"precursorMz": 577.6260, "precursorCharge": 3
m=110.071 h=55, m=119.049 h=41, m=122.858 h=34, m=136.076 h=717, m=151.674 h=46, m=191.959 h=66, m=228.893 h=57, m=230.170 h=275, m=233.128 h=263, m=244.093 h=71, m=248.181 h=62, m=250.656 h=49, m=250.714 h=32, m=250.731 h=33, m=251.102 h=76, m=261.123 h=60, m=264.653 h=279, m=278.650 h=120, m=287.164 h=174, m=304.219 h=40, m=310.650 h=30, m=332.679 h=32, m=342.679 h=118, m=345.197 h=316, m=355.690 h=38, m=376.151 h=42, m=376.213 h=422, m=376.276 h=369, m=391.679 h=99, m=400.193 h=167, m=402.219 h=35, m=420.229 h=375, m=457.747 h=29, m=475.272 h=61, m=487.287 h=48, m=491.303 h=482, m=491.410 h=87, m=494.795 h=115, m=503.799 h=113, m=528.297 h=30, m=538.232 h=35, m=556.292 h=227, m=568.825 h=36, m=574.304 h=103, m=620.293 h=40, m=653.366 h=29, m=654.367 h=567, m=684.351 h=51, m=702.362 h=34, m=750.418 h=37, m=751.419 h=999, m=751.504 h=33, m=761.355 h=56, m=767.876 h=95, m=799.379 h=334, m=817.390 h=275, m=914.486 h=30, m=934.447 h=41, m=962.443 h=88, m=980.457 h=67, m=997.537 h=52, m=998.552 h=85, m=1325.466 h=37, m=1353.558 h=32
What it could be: {"(+229.16)-N(+0.98)GTAQDYPYDK(+229.16)": 0.99}
Modifications: a TMT 6/10/11-plex tag on the N-terminus, deamidation on N1 and a TMT 6/10/11-plex tag on K11 | Molecular formula: C71[13C]8H117N15[15N]2O26 | Matched intensity: 66% | Bonds covered: 9 of 10 | Measured neutral mass: 1729.856 Da
Fragment annotation: 376.28 y(1), 491.30 y(2), 654.37 y(3), 751.42 y(4), 376.21 y(4)^2, 914.49 y(5), 457.75 y(5)^2, 345.20 b(1), 402.22 b(2), 574.30 b(4), 702.36 b(5), 817.39 b(6), 980.46 b(7), 556.29 b(4)-H2O, 684.35 b(5)-H2O, 799.38 b(6)-H2O, 962.44 b(7)-H2O, 475.27 a(3), 233.13 int YP-CO, 244.09 int QD, 261.12 int YP, 376.15 int DYP, 136.08 Imm-Y, 230.17 tag ion

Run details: The sample under study is from Lacticaseibacillus rhamnosus. The study compares the proteomes of naturally secreted extracellular vesicles (EVs) and artificially generated cell-derived vesicles (CDVs) from a water kefir isolate of Lactobacillus rhamnosus. The vesicle types were also compared in antioxidant and anti-inflammatory cell assays. Six samples were TMT 6-plex labelled and pooled into one LC-MS/MS run. Conditions of this sample: strain: BS-Pro-8 (KCTC 15876BP); material: bacterial vesicles (extracellular vesicles and cell-derived vesicles, pooled); method: TMT 6-plex, nano-LC C18, Orbitrap Exploris 480; tmt channels: extracellular vesicles and cell-derived vesicles. For digestion, trypsin was used. Spectra were acquired by HCD fragmentation.